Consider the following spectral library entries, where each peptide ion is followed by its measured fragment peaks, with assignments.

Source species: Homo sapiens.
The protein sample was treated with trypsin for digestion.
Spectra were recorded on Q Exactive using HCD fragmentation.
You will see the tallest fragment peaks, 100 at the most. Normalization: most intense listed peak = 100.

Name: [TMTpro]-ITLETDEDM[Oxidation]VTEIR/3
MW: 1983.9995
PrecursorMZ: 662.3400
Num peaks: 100
102.06 49 imm E
112.09 3 imm R-NH3
116.07 5
120.08 5
155.12 3
156.11 5
158.09 9 y1-NH3+
167.08 4
171.08 9
175.12 52 y1+
181.06 3
182.04 8
183.11 4
185.09 4
187.14 7 TL-CO internal
189.09 6 TD-CO internal
195.08 11
195.66 3
197.13 4 TL-H2O internal
199.07 11 TD-H2O internal
203.10 6 ET-CO internal
213.09 9 ET-H2O internal
215.14 9 TL internal
217.08 22 TD internal
219.12 4
227.07 5 DE-H2O internal
230.17 11
231.10 10 ET internal
232.18 5
233.18 7
243.13 5 LE internal
245.08 15 DE internal
251.17 5
263.07 8 DM[Oxidation] internal
271.18 15 y2-NH3+
282.11 3
288.20 66 y2+
305.21 21 whole tag
310.10 9
328.11 6 ETD-H2O internal
344.18 3 TLE internal
346.12 3 ETD internal
360.10 8 DED internal
374.10 11
381.18 4
390.30 28 a1+
399.24 3 y3-H2O+
417.25 21 y3+
417.29 4
418.30 69 b1+
451.32 8
452.28 5
461.15 5 TDED internal
463.73 3
475.32 9
475.36 5
491.35 4 a2+
501.27 4 y4-NH3+
501.34 36 b2-H2O+
508.34 5
509.34 5
518.29 57 y4+
518.34 4
519.35 100 b2+
566.32 4
567.33 4
588.40 4
599.35 3 y5-H2O+
604.44 12 a3+
614.42 19 b3-H2O+
617.36 37 y5+
627.34 7
631.43 4
632.43 68 b3+
673.37 3
683.37 4
700.40 39 y6-CH4SO+
714.40 5
733.48 8 a4+
761.47 54 b4+
764.40 7 y6+
797.41 3
814.46 4
815.42 32 y7-CH4SO+
844.51 4 b5-H2O+
862.52 5 b5+
879.42 7 y7+
926.46 14
944.47 16 y8-CH4SO+
977.54 12 b6+
1008.46 4 y8+
1041.48 3
1059.49 15 y9-CH4SO+
1142.53 3
1160.54 11 y10-CH4SO+
1160.67 4
1161.66 7
1166.68 5
1167.69 7
1221.62 4 b8+
P(correct): 99%